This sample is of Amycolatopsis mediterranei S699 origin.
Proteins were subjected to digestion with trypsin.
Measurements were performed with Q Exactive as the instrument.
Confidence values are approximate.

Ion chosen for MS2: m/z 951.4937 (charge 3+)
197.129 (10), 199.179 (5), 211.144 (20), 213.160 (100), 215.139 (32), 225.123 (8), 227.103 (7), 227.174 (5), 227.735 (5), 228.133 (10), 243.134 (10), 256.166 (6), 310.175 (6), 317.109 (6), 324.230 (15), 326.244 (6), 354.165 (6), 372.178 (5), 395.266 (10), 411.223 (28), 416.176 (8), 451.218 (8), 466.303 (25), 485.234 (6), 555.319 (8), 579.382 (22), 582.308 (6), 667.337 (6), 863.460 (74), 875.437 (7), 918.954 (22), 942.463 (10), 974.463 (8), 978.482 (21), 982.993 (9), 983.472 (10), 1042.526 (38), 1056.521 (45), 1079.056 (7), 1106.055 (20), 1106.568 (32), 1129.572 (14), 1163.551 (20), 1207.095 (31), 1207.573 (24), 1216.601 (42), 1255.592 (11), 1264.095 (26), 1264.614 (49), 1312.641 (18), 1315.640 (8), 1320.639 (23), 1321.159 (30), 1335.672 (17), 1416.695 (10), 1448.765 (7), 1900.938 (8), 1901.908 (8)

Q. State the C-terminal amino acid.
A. Lysine [K].

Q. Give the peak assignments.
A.
y2 310.18
y3 411.22
y7 863.46
y8 978.48
y9 1106.57
y11 1335.67
y12 1448.77
y14^2 875.44
y15^2 918.95
y16^2 982.99
y17^2 1056.52
y18^2 1106.06
y19^2 1163.55
y20^2 1207.10
y21^2 1264.10
y22^2 1320.64
b2 213.16
b3 326.24
y16-NH3^2 974.46
y21-NH3^2 1255.59
internal IT-H2O 197.13
internal LL-CO 199.18
internal IT 215.14
internal LL 227.17
internal LN 228.13
internal NSD 317.11
internal NSDV 416.18

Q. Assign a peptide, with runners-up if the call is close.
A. VLLNSDVFQSWDITQKDPQQVTYK
ID confidence: highly likely, 90%
Probably co-isolated: ELEPLIAALPSATGATVSSPQFDTHAVK (3+, m/z 950.84): b2 243.13, b3 372.18, y5 555.32, b5 582.31, y9 1042.53, y19 1900.94